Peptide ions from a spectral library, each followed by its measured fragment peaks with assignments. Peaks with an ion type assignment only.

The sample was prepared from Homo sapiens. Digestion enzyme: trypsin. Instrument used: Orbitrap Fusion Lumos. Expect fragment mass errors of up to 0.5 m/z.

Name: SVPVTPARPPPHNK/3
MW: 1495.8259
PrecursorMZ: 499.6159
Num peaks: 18
129.1 29 y1-H2O
130.0 33 y1-NH3
147.1 40 y1
159.1 88 a2
169.1 55 b2-H2O
187.0 33 b2
261.1 29 y2
345.3 13 y6++
372.5 14 y10+++
437.8 91 y12+++
478.3 26 y4-NH3
507.3 20 y9++
558.0 100 y10++
607.6 28 y11++
656.0 76 y12++
689.4 12 y6
1013.7 17 y9
1014.6 12 y9 iso1
Posterior probability: 99%

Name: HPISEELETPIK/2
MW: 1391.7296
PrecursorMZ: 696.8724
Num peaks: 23
129.1 33 y1-H2O
147.1 46 y1
235.1 57 b2
260.2 15 y2
330.2 27 b3-H2O
357.2 48 y3
358.3 11 y3 iso1
458.3 25 y4
628.5 21 y11++
688.0 100 p-H2O++
700.3 12 y6
806.4 11 b7
917.5 15 b8-H2O
935.5 12 b8
1018.6 21 b9-H2O
1019.5 13 b9-H2O iso1
1036.6 10 b9
1045.6 33 y9
1046.6 13 y9 iso1
1158.6 24 y10
1159.7 13 y10 iso1
1255.7 31 y11
1256.7 15 y11 iso1
Posterior probability: 99%